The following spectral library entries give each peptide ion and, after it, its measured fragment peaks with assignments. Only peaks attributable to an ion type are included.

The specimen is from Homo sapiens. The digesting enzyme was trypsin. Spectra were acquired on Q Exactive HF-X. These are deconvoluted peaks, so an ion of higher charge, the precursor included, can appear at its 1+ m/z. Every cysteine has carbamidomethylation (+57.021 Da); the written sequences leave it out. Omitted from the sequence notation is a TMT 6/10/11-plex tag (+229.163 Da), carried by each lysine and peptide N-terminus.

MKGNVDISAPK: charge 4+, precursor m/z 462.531
(183.113) 1 [internal IS-H2O]
(201.123) 2 [internal IS]
(230.170) 10 [whole tag]
(237.168) 20 [y2++]
(361.210) 1 [b1]
(376.275) 22 [y1]
(473.328) 43 [y2]
(544.365) 3 [y3]
(631.398) 3 [y4]
(718.467) 4 [b2]
(775.489) 3 [b3]
(861.537) 5 [a4]
(889.532) 30 [b4]
(960.606) 13 [a5]
(988.600) 12 [b5]
(1086.601) 2 [b6-NH3]
(1103.628) 100 [b6]
(1188.717) 2 [a7]
(1216.712) 6 [b7]
(1275.748) 2 [a8]
(1285.733) 18 [b8-H2O]
(1303.743) 4 [b8]
Assignment confidence: 99%

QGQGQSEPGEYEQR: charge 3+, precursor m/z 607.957
(101.071) 7 [Q immonium]
(102.055) 11 [E immonium]
(136.076) 7 [Y immonium]
(155.081) 10 [internal PG]
(158.092) 5 [y1-NH3]
(175.119) 31 [y1]
(186.087) 8 [internal GQ]
(199.071) 10 [internal SE-H2O]
(217.082) 5 [internal SE]
(230.170) 11 [whole tag]
(284.124) 11 [internal EPG]
(303.178) 22 [y2]
(358.229) 16 [b1]
(415.250) 15 [b2]
(515.314) 7 [a3]
(526.282) 6 [b3-NH3]
(543.309) 40 [b3]
(595.283) 17 [y4]
(600.330) 34 [b4]
(700.394) 8 [a5]
(724.327) 6 [y5]
(728.389) 20 [b5]
(781.347) 32 [y6]
(797.410) 13 [b6-H2O]
(815.422) 11 [b6]
(878.400) 100 [y7]
(916.469) 8 [a7]
(944.463) 8 [b7]
(1094.472) 5 [y9]
Assignment confidence: 99%

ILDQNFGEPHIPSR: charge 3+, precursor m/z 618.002
(110.071) 47 [H immonium]
(120.081) 79 [F immonium]
(175.119) 32 [y1]
(207.124) 18 [internal PH-CO]
(230.170) 94 [whole tag]
(235.119) 55 [internal PH]
(262.151) 36 [y2]
(315.259) 18 [a1]
(342.177) 15 [y3-NH3]
(343.254) 43 [b1]
(348.203) 11 [internal PHI]
(359.204) 82 [y3]
(456.339) 25 [b2]
(472.288) 39 [y4]
(571.366) 62 [b3]
(609.347) 39 [y5]
(699.424) 38 [b4]
(706.400) 100 [y6]
(813.467) 46 [b5]
(892.464) 24 [y8]
(1146.599) 11 [b8]
Assignment confidence: 99%